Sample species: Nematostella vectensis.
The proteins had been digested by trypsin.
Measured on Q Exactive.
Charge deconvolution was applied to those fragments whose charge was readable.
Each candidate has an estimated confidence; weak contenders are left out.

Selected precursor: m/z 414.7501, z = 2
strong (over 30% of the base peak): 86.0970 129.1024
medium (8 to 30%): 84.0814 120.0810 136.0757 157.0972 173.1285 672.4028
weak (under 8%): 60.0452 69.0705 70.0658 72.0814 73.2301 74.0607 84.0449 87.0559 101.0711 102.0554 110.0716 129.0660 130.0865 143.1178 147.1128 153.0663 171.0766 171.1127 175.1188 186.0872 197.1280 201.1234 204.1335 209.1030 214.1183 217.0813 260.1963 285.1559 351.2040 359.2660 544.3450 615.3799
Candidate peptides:
1. (carb)-LGAGQVIK (90%)
Chemical formula: C36H65N11O11; Monoisotopic mass: 827.4865 Da; Mass error: -1.0 ppm; Share of listed intensity explained: 70%; Bond coverage: 6 of 7; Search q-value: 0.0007; Neutral mass: 827.486 Da; Residues the ladder does not order: G4-Q5
Fragment ions: {"72.0814": "Imm-V", "84.0449": "Imm-Q-NH3", "84.0814": "Imm-K-NH3", "86.0970": "Imm-L/I", "101.0711": "Imm-Q", "129.0660": "int(GA)", "129.1024": "a1", "130.0865": "y1-NH3", "147.1128": "y1", "157.0972": "b1", "186.0872": "int(GQ)", "214.1183": "b2", "260.1963": "y2", "285.1559": "b3", "359.2660": "y3", "544.3450": "y5", "615.3799": "y6", "672.4028": "y7"}